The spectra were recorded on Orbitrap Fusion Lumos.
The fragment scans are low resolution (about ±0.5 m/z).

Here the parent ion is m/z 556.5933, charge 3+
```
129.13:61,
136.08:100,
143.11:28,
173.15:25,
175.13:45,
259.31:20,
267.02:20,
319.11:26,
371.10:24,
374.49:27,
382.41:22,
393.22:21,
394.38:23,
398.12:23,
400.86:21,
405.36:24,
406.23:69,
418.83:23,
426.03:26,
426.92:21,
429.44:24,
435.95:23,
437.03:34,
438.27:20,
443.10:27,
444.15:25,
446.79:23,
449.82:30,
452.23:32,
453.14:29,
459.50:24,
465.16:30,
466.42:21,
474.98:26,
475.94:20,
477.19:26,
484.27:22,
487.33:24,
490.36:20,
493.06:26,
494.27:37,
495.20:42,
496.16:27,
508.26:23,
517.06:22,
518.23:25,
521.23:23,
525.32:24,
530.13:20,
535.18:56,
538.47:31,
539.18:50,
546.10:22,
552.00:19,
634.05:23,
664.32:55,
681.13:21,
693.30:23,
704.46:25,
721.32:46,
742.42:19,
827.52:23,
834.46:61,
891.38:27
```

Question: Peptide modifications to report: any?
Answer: Yes. Modification(s): oxidation on M2.

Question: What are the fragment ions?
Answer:
m/z 175.13: y(1)
m/z 319.11: y(3)
m/z 406.23: y(4)
m/z 535.18: y(5)
m/z 664.32: y(6)
m/z 834.46: y(8)
m/z 721.32: b(7)
m/z 891.38: b(9)
m/z 129.13: a(1)
m/z 693.30: a(7)
m/z 518.23: y(5)-NH3 or y(10) 2+

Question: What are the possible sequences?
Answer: RM[Oxidation]EGSGSLGLEESGSR 99%

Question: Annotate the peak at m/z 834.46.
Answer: It is y(8) at m/z 834.46: the last 8 residues (GLEESGSR), charge 1+.